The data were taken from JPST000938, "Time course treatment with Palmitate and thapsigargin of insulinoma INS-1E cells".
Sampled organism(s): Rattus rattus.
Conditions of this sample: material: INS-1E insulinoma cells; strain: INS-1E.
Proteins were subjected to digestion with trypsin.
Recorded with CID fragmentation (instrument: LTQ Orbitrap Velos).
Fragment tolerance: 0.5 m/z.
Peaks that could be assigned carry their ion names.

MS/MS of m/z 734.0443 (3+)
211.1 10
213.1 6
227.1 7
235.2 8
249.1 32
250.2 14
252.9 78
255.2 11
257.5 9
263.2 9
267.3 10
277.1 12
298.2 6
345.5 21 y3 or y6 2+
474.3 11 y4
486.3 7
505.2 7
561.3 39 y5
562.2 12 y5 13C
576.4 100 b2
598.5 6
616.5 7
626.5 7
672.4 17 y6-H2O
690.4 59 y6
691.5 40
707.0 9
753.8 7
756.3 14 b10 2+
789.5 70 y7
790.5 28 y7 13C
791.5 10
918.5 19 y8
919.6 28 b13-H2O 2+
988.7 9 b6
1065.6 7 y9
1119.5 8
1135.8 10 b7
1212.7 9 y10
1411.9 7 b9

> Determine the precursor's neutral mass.
First m/z − 1.00728, then × 3: 2199.111 Da.

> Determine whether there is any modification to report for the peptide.
Yes. Present: an iTRAQ 8-plex tag on the N-terminus.

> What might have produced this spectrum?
{"[iTRAQ8plex]-RDPLSDFFEVESELGR": "firm"}

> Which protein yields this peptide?
Calcium/calmodulin-dependent protein kinase type IV (Camk4, P13234, Rattus norvegicus), residues 35 to 50; it is shared, with other genes numbering 1.